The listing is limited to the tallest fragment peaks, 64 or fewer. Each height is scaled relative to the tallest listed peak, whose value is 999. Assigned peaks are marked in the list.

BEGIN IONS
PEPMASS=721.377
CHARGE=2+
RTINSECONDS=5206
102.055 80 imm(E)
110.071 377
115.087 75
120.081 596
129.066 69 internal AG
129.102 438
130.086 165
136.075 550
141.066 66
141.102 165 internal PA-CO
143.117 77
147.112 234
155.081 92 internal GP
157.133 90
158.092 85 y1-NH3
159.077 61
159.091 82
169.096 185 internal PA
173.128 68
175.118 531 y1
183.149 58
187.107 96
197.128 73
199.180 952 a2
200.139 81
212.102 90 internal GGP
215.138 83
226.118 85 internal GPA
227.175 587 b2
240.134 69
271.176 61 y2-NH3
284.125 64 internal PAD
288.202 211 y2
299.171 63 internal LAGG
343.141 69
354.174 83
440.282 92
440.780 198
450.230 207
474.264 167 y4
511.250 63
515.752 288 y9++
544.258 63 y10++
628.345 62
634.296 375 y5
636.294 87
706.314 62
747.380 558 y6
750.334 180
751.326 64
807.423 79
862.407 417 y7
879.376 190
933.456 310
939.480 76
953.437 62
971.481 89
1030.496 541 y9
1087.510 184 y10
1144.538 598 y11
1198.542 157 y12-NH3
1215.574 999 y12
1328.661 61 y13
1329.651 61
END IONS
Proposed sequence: ILAGGPADLC[Carbamidomethyl]GELR (99%)
PTMs: carbamidomethylation on C10
Formula: C61H104N18O20S
Intensity explained: 59%
Protein: DLG1 (MEDL_20733, A0A8S3RHZ5)
Protein's organism: Mytilus edulis
Observed mass: 1440.739 Da
Cleavage: one end was not made by the enzyme
Residues whose order the peaks leave open: P6-A7, G11-E12

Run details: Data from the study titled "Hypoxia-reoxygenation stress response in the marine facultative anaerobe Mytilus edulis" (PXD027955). The material is from Mytilus edulis. The sample: material: digestive gland mitochondria; extract: phosphoprotein enrichment; treatment: hypoxia-reoxygenation (10 min anoxia, 15 min reoxygenation). Protein cleavage by trypsin. Mass spectrometer used: Q Exactive.